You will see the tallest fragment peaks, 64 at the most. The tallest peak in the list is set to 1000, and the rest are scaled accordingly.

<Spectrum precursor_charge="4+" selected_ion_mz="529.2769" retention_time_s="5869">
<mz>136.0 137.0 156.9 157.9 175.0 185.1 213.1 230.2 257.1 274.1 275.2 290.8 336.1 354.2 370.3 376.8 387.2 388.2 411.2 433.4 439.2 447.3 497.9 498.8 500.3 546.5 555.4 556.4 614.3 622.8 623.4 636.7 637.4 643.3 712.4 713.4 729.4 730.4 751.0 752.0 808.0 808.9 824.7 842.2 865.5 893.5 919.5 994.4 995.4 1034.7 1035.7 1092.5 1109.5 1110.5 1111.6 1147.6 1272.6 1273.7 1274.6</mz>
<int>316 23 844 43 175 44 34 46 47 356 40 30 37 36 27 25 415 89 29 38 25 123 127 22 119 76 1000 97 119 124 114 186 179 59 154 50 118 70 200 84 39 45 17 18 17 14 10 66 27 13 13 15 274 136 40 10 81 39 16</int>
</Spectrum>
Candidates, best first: {"DTHIRELEDYIDNLLVR": "high"}
Modifications: none | Formula: C92H148N26O31 | Calculated monoisotopic mass: 2113.0804 Da | Explained intensity: 68% | Backbone bonds with an ion: 13 of 16 | Order not fixed by the main ion series: D1-H3, I4-R5
Marked peaks:
y1: 175.0
y2: 274.1
y3: 387.2
y4: 500.3
y5: 614.3
y6: 729.4
b3: 354.2
b5: 623.4
b6^2+: 376.8
b7: 865.5
b7^2+: 433.4
b8: 994.4
b8^2+: 497.9
b9: 1109.5
b9^2+: 555.4
b10: 1272.6
b10^2+: 636.7
b12^2+: 751.0
b13^2+: 808.0
y2-NH3: 257.1
y3-NH3: 370.3
y6-NH3: 712.4
b3-H2O: 336.1
a4: 439.2
immonium Y: 136.0
y3 M+1: 388.2
y6-NH3 M+1: 713.4
y6 M+1: 730.4
b8 M+1: 995.4
b9 M+1: 1110.5
b10 M+1: 1273.7

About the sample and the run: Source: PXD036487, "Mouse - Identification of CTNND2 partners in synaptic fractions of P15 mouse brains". The sample originates from Mus musculus. The sample: strain: Swiss; material: brain synaptic membrane fraction; time: postnatal day 15. Digestion was done with trypsin. Run on Orbitrap Fusion, fragmented with HCD. Fragment m/z values are accurate only to about 0.5.